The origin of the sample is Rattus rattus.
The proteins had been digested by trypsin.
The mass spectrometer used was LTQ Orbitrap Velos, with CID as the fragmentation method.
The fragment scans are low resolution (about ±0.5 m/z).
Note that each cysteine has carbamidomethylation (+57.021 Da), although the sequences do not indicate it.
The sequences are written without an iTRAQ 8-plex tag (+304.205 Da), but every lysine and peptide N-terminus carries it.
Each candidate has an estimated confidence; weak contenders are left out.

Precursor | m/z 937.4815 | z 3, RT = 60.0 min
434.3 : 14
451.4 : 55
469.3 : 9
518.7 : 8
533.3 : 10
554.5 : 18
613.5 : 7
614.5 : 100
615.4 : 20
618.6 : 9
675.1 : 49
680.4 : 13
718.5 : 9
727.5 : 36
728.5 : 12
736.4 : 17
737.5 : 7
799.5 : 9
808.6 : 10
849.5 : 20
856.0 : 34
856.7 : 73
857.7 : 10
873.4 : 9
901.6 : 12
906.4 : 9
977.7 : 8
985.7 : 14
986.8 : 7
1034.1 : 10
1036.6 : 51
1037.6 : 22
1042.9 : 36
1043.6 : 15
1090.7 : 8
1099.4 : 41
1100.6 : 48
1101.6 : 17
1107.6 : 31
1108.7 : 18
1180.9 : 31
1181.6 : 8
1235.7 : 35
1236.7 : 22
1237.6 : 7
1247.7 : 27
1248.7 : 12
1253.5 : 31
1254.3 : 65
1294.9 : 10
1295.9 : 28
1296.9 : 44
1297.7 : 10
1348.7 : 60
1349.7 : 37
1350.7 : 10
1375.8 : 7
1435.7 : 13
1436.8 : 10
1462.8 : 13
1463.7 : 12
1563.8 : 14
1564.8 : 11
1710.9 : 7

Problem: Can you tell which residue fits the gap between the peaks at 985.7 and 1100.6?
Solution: For a gap of 114.9, the match is aspartate (D), with residue mass 115.0.

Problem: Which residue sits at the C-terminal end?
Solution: Lysine, i.e. K.

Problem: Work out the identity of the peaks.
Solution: 451.4 is y(1)+, 614.5 is y(2)+, 727.5 is y(3)+, 856.7 is y(4)+, 985.7 is y(5)+, 1100.6 is y(6)+, 1247.7 is y(7)+, 1375.8 is y(8)+, 1462.8 is y(9)+, 434.3 is b(1)+, 533.3 is b(2)+, 680.4 is b(3)+, 808.6 is b(4)+, 469.3 is b(5)++, 1036.6 is b(6)+, 1107.6 is b(7)+, 554.5 is b(7)++, 1235.7 is b(8)+, 618.6 is b(8)++, 1348.7 is b(9)+, 675.1 is b(9)++, 1435.7 is b(10)+, 718.5 is b(10)++, 1563.8 is b(11)+, 1710.9 is b(12)+, 856.0 is b(12)++, 1042.9 is b(15)++, 1099.4 is b(16)++, 1180.9 is b(17)++, 615.4 is y(2)+ 13C, 728.5 is y(3)+ 13C, 857.7 is y(4)+ 13C, 986.8 is y(5)+ 13C, 1037.6 is b(6)+ 13C, 1101.6 is y(6)+ 13C, 1108.7 is b(7)+ 13C, 1236.7 is b(8)+ 13C, 1248.7 is y(7)+ 13C, 1349.7 is b(9)+ 13C, 1436.8 is b(10)+ 13C, 1463.7 is y(9)+ 13C, 1564.8 is b(11)+ 13C

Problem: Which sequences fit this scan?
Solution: EVM[Oxidation]QEVAQLSQFDEELYK
Reliability: high

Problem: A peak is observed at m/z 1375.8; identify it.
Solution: m/z 1375.8 is y(8)+: the last 8 residues (QFDEELYK), charge 1+.

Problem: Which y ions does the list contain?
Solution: y1, y2, y3, y4, y5, y6, y7, y8 and y9.

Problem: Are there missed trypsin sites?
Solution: None were missed.

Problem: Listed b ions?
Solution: b1, b2, b3, b4, b5, b6, b7, b8, b9, b10, b11, b12, b15, b16 and b17.